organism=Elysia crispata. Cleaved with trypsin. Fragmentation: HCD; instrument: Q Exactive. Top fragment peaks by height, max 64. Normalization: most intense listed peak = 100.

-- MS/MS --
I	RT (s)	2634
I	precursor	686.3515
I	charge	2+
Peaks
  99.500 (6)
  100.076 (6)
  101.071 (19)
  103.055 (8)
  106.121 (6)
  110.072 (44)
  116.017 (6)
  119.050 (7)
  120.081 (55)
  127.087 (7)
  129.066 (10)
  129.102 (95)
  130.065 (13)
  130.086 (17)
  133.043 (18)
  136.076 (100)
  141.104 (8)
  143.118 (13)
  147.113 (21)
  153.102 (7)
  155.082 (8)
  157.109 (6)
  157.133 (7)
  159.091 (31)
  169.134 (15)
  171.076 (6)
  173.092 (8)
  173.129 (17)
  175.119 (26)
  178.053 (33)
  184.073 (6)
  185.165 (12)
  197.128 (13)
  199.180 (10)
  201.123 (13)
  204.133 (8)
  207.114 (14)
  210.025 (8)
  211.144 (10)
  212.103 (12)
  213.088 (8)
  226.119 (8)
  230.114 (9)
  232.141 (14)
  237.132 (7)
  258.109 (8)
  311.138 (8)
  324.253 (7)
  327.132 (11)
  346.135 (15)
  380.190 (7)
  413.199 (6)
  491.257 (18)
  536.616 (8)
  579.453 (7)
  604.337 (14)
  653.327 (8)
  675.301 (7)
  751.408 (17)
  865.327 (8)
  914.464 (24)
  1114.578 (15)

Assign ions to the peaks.
* 175.119 = y1
* 491.257 = y5
* 604.337 = y6
* 751.408 = y7
* 914.464 = y8
* 1114.578 = y10
* 258.109 = b2
* 157.109 = y1-H2O
* 327.132 = b3-H2O
* 101.071 = a1
* 230.114 = a2
* 120.081 = imm(F)
* 136.076 = imm(Y)

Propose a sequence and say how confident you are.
{"QESIYFIAGTSR": "99%"}

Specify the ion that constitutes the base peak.
The peak at m/z 136.076 comes from imm(Y), that is, the immonium ion of tyrosine.